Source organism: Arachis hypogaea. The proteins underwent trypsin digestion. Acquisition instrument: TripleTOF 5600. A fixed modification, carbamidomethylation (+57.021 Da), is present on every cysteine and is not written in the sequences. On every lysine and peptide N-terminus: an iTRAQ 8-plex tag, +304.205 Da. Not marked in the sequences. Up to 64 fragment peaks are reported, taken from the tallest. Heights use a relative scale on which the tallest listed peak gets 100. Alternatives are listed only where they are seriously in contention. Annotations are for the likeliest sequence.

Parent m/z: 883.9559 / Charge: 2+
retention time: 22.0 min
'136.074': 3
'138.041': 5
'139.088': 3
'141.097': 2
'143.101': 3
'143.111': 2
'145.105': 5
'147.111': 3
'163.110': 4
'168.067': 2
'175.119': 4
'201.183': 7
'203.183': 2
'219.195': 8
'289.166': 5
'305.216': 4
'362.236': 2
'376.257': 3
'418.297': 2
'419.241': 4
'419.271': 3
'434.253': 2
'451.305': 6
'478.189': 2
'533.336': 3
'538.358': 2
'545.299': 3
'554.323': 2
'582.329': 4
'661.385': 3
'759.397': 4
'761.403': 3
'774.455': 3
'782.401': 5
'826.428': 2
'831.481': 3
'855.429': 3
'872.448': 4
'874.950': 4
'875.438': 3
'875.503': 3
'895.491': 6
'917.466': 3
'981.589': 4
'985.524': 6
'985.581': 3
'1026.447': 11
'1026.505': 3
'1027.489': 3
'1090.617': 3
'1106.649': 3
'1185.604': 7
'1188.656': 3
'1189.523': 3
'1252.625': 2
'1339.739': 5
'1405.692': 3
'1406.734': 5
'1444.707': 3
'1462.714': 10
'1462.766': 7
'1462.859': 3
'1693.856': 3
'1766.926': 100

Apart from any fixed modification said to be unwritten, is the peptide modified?
Negative.

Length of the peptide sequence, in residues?
Residues: 13.

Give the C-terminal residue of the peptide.
Arginine, symbol R.

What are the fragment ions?
175.119 y(1); 289.166 y(2); 759.397 y(6); 872.448 y(7); 985.524 y(8); 1185.604 y(10); 1405.692 y(12); 362.236 b(1); 419.241 b(2); 582.329 b(3); 782.401 b(5); 895.491 b(6); 855.429 y(7)-NH3; 554.323 a(3); 874.950 parent-H2O(2+); 875.438 parent-NH3(2+); 1766.926 parent; 136.074 imm Y; 305.216 intact tag

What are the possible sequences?
GGYAEILNVQENR (prob. 0.99)

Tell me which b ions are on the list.
b1, b2, b3, b5 and b6.

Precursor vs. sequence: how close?
Theoretical m/z = 883.9706, thus error = -16.6 ppm.

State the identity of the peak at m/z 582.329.
m/z 582.329 is b(3): the first 3 residues (GGY), charge 1+.

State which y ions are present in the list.
y1, y2, y6, y7, y8, y10 and y12.